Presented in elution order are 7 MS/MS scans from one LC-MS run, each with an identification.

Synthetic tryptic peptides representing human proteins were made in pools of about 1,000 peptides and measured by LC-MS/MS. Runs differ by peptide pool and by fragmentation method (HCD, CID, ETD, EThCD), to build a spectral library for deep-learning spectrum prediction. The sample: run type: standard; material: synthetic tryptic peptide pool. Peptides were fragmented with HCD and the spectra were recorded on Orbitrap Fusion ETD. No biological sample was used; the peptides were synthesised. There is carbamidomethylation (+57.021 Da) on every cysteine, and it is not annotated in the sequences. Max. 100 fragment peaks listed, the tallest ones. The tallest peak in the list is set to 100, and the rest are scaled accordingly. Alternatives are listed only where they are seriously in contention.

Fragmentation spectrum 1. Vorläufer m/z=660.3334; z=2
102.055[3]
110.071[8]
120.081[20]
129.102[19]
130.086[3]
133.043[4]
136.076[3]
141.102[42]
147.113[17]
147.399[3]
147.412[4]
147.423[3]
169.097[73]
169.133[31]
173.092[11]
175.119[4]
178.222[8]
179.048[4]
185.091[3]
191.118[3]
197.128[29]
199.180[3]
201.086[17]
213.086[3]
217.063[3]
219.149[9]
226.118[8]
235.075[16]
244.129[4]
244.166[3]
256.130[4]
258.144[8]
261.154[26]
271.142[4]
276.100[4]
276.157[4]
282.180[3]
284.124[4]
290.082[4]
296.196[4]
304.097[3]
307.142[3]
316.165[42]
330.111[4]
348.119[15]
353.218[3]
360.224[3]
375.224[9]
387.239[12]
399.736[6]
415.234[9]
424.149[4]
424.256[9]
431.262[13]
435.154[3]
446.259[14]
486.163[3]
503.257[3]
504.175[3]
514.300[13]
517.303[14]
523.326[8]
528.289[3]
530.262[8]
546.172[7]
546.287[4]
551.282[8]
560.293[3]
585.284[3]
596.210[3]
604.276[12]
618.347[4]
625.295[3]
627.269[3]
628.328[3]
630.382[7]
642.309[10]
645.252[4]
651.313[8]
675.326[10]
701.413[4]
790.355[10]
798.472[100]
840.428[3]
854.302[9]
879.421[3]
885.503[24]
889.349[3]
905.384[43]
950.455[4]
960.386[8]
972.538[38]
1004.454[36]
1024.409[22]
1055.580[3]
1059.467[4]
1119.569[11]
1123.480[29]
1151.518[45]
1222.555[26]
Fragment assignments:
| m/z | ion |
|---|---|
| 798.472 | y8 |
| 972.538 | y10 |
| 885.503 | y9 |
| 129.102 | y1-H2O |
| 147.113 | y1 |
| 201.086 | b2 |
| 348.119 | b3 |
| 517.303 | y5 |
| 446.259 | y4 |
| 173.092 | a2 |
| 1119.569 | y11 |
| 424.256 | internal PALAA |
| 375.224 | y3 |
| 523.326 | internal PALAAV |
| 551.282 | y11-H2O++ |
| 651.313 | precursor-H2O++ |
| 258.144 | y2-H2O |
| 630.382 | y6 |
| 399.736 | y8++ |
| 256.130 | internal SPA |
| 701.413 | y7 |
| 330.111 | b3-H2O |
| 276.157 | y2 |
| 284.124 | b3-CH4SO |
| 353.218 | internal PALA |
| 560.293 | y11++ |
| 282.180 | internal PAL |
| 1055.580 | y11-CH4SO |
| 504.175 | b5-H2O |
| 130.086 | y1-NH3 |
| 528.289 | y11-CH4SO++ |
| 628.328 | precursor-CH4SO++ |
| 435.154 | b4 |
| 102.055 | imm(E) |
First choice: AEM[Oxidation]SSPALAAVEK [good, 90%]
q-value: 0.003
Precursor neutral mass: 1318.652 Da

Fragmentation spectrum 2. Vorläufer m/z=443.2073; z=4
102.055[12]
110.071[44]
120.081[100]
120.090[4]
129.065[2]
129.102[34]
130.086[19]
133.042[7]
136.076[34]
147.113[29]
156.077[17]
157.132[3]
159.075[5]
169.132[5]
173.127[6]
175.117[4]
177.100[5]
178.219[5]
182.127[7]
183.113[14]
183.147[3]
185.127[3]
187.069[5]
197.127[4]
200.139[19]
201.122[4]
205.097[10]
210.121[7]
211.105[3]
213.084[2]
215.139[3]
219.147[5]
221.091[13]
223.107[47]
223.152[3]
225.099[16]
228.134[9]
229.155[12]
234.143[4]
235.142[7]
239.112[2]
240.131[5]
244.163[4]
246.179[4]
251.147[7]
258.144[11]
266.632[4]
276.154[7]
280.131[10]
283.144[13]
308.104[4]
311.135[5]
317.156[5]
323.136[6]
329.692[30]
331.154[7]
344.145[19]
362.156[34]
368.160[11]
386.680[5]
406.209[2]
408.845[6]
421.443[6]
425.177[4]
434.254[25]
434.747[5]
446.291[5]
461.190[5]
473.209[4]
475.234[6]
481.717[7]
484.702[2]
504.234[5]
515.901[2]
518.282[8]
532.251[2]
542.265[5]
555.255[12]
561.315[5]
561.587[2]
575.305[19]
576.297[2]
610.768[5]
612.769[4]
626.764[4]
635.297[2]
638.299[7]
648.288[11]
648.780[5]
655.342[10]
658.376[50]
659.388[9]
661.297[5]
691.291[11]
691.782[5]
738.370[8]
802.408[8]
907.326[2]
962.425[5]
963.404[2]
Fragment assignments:
| m/z | ion |
|---|---|
| 120.081 | imm(F) |
| 110.071 | imm(H) |
| 129.102 | y1-H2O |
| 362.156 | b3 |
| 147.113 | y1 |
| 344.145 | b3-H2O |
| 130.086 | y1-NH3 |
| 225.099 | b2 |
| 102.055 | imm(E) |
| 555.255 | y8++ |
| 648.288 | y10++ |
| 691.291 | b11++ |
| 258.144 | y2-H2O |
| 655.342 | y5 |
| 802.408 | y6 |
| 518.282 | y4 |
| 331.154 | b6++ |
| 276.154 | y2 |
| 638.299 | y5-NH3 |
| 481.717 | y7++ |
| 133.042 | imm(C(cam)) |
| 475.234 | b4 |
| 421.443 | y13++++ |
| 661.297 | b6 |
| 648.780 | y10++ isotope |
| 691.782 | b11++ isotope |
| 962.425 | y7 |
| 610.768 | y9-H2O++ |
| 461.190 | b11+++ |
| 266.632 | b5++ |
| 473.209 | y7-NH3++ |
| 626.764 | b10++ |
| 484.702 | b8++ |
| 532.251 | b5 |
| 561.587 | y13+++ |
| 515.901 | y12+++ |
First choice: SHHIGEFCFHEIEK [firm, 99%]
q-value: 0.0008
Precursor neutral mass: 1768.800 Da

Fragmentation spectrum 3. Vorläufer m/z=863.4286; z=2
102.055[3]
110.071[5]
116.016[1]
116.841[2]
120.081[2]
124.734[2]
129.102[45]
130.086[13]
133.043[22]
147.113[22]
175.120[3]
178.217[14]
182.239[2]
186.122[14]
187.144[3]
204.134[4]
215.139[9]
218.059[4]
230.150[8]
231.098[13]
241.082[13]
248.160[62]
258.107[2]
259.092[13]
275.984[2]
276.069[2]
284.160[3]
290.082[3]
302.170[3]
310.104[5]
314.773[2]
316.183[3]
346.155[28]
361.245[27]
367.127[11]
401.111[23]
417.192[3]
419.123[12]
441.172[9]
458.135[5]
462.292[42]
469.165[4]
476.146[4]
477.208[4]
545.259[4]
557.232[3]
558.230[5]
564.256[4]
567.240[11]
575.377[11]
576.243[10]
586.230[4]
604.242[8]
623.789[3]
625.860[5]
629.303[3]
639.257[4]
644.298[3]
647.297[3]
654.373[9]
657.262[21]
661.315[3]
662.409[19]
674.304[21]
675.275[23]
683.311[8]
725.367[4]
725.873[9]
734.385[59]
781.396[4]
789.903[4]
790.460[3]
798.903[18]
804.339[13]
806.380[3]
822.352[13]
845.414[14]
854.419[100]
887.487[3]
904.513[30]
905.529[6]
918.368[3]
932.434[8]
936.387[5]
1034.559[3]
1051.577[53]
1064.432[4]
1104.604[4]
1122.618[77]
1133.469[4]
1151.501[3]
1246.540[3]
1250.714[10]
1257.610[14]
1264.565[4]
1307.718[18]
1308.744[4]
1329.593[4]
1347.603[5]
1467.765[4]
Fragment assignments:
| m/z | ion |
|---|---|
| 854.419 | precursor-H2O++ |
| 1122.618 | y10 |
| 248.160 | y2 |
| 734.385 | y13++ |
| 1051.577 | y9 |
| 129.102 | y1-H2O |
| 462.292 | y4 |
| 904.513 | y8 |
| 346.155 | internal CGK |
| 361.245 | y3 |
| 675.275 | b6 |
| 401.111 | b3-H2O |
| 147.113 | y1 |
| 133.043 | imm(C(cam)) |
| 657.262 | b6-H2O |
| 674.304 | b12-H2O++ |
| 662.409 | y6 |
| 1307.718 | y12 |
| 798.903 | y14++ |
| 186.122 | internal GK |
| 231.098 | a2 |
| 822.352 | b7 |
| 130.086 | y1-NH3 |
| 259.092 | b2 |
| 804.339 | b7-H2O |
| 241.082 | b2-H2O |
| 419.123 | b3 |
| 567.240 | b10-H2O++ |
| 575.377 | y5 |
| 1250.714 | y11 |
| 576.243 | b10++ |
| 654.373 | y12++ |
| 215.139 | internal LT |
| 725.873 | y13-NH3++ |
| 604.242 | b5 |
| 683.311 | b12++ |
| 230.150 | y2-H2O |
| 905.529 | y8 isotope |
| 936.387 | b8 |
| 458.135 | b4-H2O |
| 1347.603 | b12-H2O |
| 625.860 | y11++ |
| 1467.765 | y13 |
| 1104.604 | y10-H2O |
| 1264.565 | b11 |
| 1133.469 | b10-H2O |
| 477.208 | internal FNQS |
| 218.059 | internal CG |
| 789.903 | y14-H2O++ |
| 476.146 | b4 |
| 586.230 | b5-H2O |
| 417.192 | internal CGKA |
| 284.160 | internal SLT-H2O |
| 1246.540 | b11-H2O |
| 887.487 | y8-NH3 |
| 790.460 | y7 |
| 187.144 | internal LT-CO |
| 1034.559 | y9-NH3 |
| 918.368 | b8-H2O |
| 102.055 | a1 |
| 290.082 | internal EC |
| 302.170 | internal SLT |
| 316.183 | internal TLT |
| 120.081 | imm(F) |
First choice: EECGKAFNQSLTLTK [firm, 99%]
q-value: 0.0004
Precursor neutral mass: 1724.843 Da

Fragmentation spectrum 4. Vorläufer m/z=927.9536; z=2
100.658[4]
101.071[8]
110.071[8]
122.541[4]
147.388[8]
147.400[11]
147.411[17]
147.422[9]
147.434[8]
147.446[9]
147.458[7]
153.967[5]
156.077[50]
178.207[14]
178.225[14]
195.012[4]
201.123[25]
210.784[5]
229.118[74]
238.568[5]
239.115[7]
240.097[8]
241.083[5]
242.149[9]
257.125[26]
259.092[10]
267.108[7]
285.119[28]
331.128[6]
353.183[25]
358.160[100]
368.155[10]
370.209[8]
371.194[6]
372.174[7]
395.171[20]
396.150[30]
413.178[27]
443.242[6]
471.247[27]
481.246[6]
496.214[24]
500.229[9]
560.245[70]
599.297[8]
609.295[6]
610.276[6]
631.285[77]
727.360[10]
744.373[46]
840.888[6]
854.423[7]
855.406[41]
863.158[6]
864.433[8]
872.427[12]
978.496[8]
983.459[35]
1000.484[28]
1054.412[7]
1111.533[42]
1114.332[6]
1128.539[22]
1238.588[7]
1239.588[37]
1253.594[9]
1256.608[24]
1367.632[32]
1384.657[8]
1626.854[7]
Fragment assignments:
| m/z | ion |
|---|---|
| 358.160 | b3 |
| 631.285 | y5 |
| 229.118 | b2 |
| 560.245 | y4 |
| 156.077 | y1 |
| 744.373 | y6 |
| 1111.533 | b9 |
| 1239.588 | y10-NH3 |
| 1367.632 | y11-NH3 |
| 396.150 | y3-NH3 |
| 1000.484 | y8 |
| 285.119 | y2 |
| 413.178 | y3 |
| 471.247 | b4 |
| 257.125 | internal QQ |
| 353.183 | internal ELQ-H2O |
| 201.123 | a2 |
| 1256.608 | y10 |
| 1128.539 | y9 |
| 395.171 | y3-H2O |
| 872.427 | y7 |
| 727.360 | b6 |
| 259.092 | internal EE |
| 242.149 | internal LQ |
| 500.229 | internal EELQ |
| 101.071 | imm(Q) |
| 1384.657 | y11 |
| 110.071 | imm(H) |
| 370.209 | internal LQQ |
| 599.297 | b5 |
| 372.174 | internal EEL |
| 854.423 | y7-H2O |
| 267.108 | y2-H2O |
| 1238.588 | y10-H2O |
| 371.194 | internal ELQ |
| 241.083 | internal EE-H2O |
First choice: VEELQQQQQLAFQEH [firm, 99%]
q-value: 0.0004
Precursor neutral mass: 1853.893 Da

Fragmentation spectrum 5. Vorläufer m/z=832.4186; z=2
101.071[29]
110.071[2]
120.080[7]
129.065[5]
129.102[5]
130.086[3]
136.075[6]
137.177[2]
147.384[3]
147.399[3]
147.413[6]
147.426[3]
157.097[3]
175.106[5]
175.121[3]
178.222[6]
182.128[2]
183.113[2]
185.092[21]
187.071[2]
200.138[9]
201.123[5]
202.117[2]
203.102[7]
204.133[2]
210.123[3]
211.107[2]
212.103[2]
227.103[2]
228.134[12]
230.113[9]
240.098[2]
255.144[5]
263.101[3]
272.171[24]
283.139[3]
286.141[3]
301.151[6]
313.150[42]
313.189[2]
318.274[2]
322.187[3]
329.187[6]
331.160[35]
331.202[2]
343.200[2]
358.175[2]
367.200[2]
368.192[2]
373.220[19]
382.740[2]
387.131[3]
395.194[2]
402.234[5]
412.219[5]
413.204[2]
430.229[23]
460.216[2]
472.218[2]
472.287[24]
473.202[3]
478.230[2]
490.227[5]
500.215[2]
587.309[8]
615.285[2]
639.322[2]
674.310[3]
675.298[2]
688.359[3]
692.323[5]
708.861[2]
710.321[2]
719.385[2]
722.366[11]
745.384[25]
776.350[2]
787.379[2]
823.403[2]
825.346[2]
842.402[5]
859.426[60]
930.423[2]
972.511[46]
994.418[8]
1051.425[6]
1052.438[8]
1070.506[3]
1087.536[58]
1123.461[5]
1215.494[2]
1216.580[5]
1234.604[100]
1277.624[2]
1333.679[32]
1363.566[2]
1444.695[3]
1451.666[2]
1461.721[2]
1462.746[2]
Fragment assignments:
| m/z | ion |
|---|---|
| 1234.604 | y11 |
| 859.426 | y8 |
| 1087.536 | y10 |
| 972.511 | y9 |
| 313.150 | b3-H2O |
| 331.160 | b3 |
| 1333.679 | y12 |
| 101.071 | imm(Q) |
| 745.384 | y7 |
| 272.171 | y2 |
| 472.287 | y4 |
| 430.229 | b4 |
| 185.092 | b2-H2O |
| 373.220 | y3 |
| 228.134 | internal QV |
| 722.366 | y13-H2O++ |
| 200.138 | internal QV-CO |
| 230.113 | internal TQ |
| 587.309 | y5 |
| 203.102 | b2 |
| 120.080 | imm(F) |
| 329.187 | internal TQV |
| 490.227 | internal QVFD |
| 175.106 | a2 |
| 412.219 | b4-H2O |
| 842.402 | y8-NH3 |
| 201.123 | internal VT |
| 255.144 | y2-NH3 |
| 692.323 | b6 |
| 402.234 | a4 |
| 688.359 | y6 |
| 263.101 | internal FD |
| 175.121 | y1 |
| 1444.695 | y13-NH3 |
| 1070.506 | y10-NH3 |
| 674.310 | b6-H2O |
| 183.113 | internal VT-H2O |
| 1461.721 | y13 |
| 823.403 | precursor-H2O++ |
| 1462.746 | y13 isotope |
| 212.103 | internal TQ-H2O |
| 202.117 | internal TQ-CO |
| 675.298 | b6-NH3 |
| 413.204 | b4-NH3 |
First choice: TTQVFDINGTDVTPR [firm, 99%]
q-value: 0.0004
Precursor neutral mass: 1662.823 Da

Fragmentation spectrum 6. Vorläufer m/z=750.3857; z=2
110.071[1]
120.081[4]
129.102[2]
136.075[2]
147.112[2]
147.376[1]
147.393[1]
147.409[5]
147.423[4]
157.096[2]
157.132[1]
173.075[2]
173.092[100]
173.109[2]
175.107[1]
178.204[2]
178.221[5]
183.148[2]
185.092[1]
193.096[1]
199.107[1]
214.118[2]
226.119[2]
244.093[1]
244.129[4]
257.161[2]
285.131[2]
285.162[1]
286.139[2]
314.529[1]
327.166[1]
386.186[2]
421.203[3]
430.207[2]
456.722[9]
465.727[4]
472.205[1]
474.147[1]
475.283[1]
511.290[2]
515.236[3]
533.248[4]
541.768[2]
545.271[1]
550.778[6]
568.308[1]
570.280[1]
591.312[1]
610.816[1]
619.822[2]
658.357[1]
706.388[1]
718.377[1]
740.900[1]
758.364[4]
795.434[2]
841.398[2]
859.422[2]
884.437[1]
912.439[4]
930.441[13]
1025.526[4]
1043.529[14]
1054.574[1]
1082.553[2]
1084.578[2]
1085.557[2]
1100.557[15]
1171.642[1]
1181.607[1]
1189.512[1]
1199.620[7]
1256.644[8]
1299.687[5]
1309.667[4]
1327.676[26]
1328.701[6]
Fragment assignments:
| m/z | ion |
|---|---|
| 173.092 | y2 |
| 1327.676 | b13 |
| 1100.557 | b10 |
| 1043.529 | b9 |
| 930.441 | b8 |
| 456.722 | b8-H2O++ |
| 1256.644 | b12 |
| 1199.620 | b11 |
| 550.778 | b10++ |
| 1328.701 | b13 isotope |
| 1299.687 | a13 |
| 1025.526 | b9-H2O |
| 533.248 | b4 |
| 912.439 | b8-H2O |
| 244.129 | y3 |
| 1309.667 | b13-H2O |
| 465.727 | b8++ |
| 120.081 | imm(F) |
| 758.364 | b6 |
| 421.203 | b7-H2O++ |
| 515.236 | b4-H2O |
| 226.119 | y3-H2O |
| 841.398 | b7-H2O |
| 1082.553 | b10-H2O |
| 285.131 | b2 |
| 541.768 | b10-H2O++ |
| 511.290 | internal PQTAI |
| 859.422 | b7 |
| 214.118 | internal GVG |
| 386.186 | b3 |
| 129.102 | internal GV-CO |
| 430.207 | b7++ |
| 157.096 | internal GV |
| 619.822 | b12-H2O++ |
| 110.071 | imm(H) |
| 568.308 | internal PQTAIG |
| 591.312 | b11-H2O++ |
| 1181.607 | b11-H2O |
| 327.166 | internal PQT |
First choice: FHTFPQTAIGVGAPG [firm, 99%]
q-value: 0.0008
Precursor neutral mass: 1498.757 Da

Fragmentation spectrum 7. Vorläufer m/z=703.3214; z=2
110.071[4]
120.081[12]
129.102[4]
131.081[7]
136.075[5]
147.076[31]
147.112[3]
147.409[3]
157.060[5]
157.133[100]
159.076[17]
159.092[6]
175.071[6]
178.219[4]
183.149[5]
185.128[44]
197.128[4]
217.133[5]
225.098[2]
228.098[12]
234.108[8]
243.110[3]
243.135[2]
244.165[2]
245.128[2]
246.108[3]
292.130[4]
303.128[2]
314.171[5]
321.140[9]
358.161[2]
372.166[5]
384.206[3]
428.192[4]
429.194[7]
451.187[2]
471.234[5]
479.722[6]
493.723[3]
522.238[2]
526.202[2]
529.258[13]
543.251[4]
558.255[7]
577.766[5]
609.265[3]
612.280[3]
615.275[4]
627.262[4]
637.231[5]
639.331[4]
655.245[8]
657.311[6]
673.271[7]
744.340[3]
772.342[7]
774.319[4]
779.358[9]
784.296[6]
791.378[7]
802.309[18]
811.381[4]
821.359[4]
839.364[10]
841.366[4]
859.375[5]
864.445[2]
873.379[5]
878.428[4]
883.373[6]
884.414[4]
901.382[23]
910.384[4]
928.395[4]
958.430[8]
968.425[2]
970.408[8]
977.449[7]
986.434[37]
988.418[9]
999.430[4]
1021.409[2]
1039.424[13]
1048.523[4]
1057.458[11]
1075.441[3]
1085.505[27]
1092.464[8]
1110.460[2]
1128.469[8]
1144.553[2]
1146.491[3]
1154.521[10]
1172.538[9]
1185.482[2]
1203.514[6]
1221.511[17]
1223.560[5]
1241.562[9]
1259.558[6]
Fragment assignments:
| m/z | ion |
|---|---|
| 157.133 | a2 |
| 185.128 | b2 |
| 986.434 | b8 |
| 147.076 | y2 |
| 1085.505 | b9 |
| 159.076 | internal SA |
| 1221.511 | y11 |
| 120.081 | imm(F) |
| 228.098 | internal SSA-H2O |
| 839.364 | b7 |
| 1154.521 | b10-H2O |
| 1241.562 | b11-H2O |
| 1172.538 | b10 |
| 321.140 | y4 |
| 234.108 | y3 |
| 1092.464 | y10 |
| 958.430 | a8 |
| 977.449 | y9 |
| 131.081 | internal SA-CO |
| 429.194 | b4 |
| 791.378 | y8 |
| 175.071 | internal SS |
| 1203.514 | y11-H2O |
| 159.092 | imm(W) |
| 1259.558 | b11 |
| 471.234 | internal SHFV |
| 577.766 | b10-H2O++ |
| 314.171 | b3 |
| 372.166 | internal SHF |
| 157.060 | internal SS-H2O |
| 110.071 | imm(H) |
| 811.381 | a7 |
| 821.359 | b7-H2O |
| 543.251 | b9++ |
| 615.275 | b5 |
| 246.108 | internal SSA |
| 493.723 | b8++ |
| 384.206 | internal HFV |
| 243.135 | internal IE |
| 303.128 | y4-H2O |
| 225.098 | internal SH |
| 1144.553 | a10 |
| 526.202 | internal DWSH |
| 968.425 | b8-H2O |
| 358.161 | internal IED |
First choice: AIEDWSHFVSSAG [firm, 99%]
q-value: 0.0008
Precursor neutral mass: 1404.628 Da